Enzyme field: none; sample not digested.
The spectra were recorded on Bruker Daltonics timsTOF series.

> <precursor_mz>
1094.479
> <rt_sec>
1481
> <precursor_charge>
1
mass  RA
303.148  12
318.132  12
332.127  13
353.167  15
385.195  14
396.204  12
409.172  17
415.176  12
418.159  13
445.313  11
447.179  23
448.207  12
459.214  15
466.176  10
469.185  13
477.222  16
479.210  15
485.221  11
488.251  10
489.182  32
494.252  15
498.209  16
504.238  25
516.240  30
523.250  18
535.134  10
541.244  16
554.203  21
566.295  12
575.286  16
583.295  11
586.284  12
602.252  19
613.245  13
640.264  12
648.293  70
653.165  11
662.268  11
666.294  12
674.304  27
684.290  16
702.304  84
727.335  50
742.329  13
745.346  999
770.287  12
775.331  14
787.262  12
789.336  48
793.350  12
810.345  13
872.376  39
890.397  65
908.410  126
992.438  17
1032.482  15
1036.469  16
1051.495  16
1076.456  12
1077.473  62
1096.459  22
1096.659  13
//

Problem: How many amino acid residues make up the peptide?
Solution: The peptide is 10 residues long.

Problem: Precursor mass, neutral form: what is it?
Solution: Subtract 1.00728 from the m/z and multiply the result by 1: 1093.472 Da.

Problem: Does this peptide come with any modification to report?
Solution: No reportable modification.

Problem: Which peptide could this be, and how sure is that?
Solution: GEYPPGTSTW
Reliability: 99%
Alternative assignments: none

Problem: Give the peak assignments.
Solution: 447.179 -> b4, 648.293 -> y6, 674.304 -> a7, 684.290 -> b7-H2O, 702.304 -> b7, 727.335 -> y7-H2O, 745.346 -> y7, 789.336 -> b8, 872.376 -> b9-H2O, 908.410 -> y8, 1076.456 -> parent-H2O

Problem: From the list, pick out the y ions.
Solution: y6, y7 and y8.

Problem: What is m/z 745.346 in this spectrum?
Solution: m/z 745.346: y7, the last 7 residues (PPGTSTW), charge 1+.

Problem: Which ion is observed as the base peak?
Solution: The signal at m/z 745.346 corresponds to y7, namely the last 7 residues (PPGTSTW), charge 1+.

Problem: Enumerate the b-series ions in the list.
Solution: b4, b7 and b8.